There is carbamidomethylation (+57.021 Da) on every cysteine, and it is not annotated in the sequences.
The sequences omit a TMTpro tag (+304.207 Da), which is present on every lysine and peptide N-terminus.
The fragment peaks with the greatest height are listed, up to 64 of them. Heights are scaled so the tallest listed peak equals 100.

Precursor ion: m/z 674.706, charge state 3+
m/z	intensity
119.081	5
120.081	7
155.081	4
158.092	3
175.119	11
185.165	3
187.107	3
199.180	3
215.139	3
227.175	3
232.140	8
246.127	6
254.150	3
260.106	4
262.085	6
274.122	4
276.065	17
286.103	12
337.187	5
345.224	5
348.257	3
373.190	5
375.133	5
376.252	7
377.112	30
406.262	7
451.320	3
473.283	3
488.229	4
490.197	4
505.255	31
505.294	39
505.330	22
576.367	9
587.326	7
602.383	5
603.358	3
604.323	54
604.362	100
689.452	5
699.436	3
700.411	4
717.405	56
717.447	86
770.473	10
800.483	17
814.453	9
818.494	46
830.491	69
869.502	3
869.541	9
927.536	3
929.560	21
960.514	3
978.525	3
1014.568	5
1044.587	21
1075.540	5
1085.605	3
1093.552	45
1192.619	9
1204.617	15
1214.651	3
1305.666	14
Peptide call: AEVITCDVLLVCIGR (99%)
PTMs: only the fixed ones; Formula: C81[13C]7H153N21[15N]2O26S2; Monoisotopic mass: 2021.0974 Da; Backbone bonds with an ion: 14 of 14; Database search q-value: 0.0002; Stretches of unproven order: none
Peak annotations: 175.12 = y(1), 232.14 = y(2), 345.22 = y(3), 505.26 = y(4), 604.32 = y(5), 717.41 = y(6), 830.49 = y(7), 929.56 = y(8), 1044.59 = y(9), 1204.62 = y(10), 1305.67 = y(11), 376.25 = b(1), 505.29 = b(2), 604.36 = b(3), 717.45 = b(4), 818.49 = b(5), 978.53 = b(6), 1093.55 = b(7), 1192.62 = b(8), 158.09 = y(1)-NH3, 488.23 = y(4)-NH3, 699.44 = b(4)-H2O, 800.48 = b(5)-H2O, 960.51 = b(6)-H2O, 1075.54 = b(7)-H2O, 348.26 = a(1), 576.37 = a(3), 689.45 = a(4), 199.18 = int(LL-CO), 215.14 = int(IT), 227.18 = int(LL), 246.13 = int(CI-CO), 260.11 = int(VC), 262.09 = int(TC), 274.12 = int(CI), 276.07 = int(CD), 373.19 = int(LVC), 375.13 = int(CDV), 377.11 = int(TCD), 490.20 = int(ITCD)

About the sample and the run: Organism: Rattus norvegicus. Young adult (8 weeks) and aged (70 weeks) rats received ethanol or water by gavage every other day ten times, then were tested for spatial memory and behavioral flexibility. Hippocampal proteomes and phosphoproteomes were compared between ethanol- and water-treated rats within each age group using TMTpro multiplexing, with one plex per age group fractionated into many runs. Conditions of this sample: material: hippocampus; time: aged (70 weeks old at start); tmt mix: ethanol gavage and water gavage rats; fraction: 17. Digestion of the proteins employed trypsin. Mass spectrometer used: Q Exactive HF.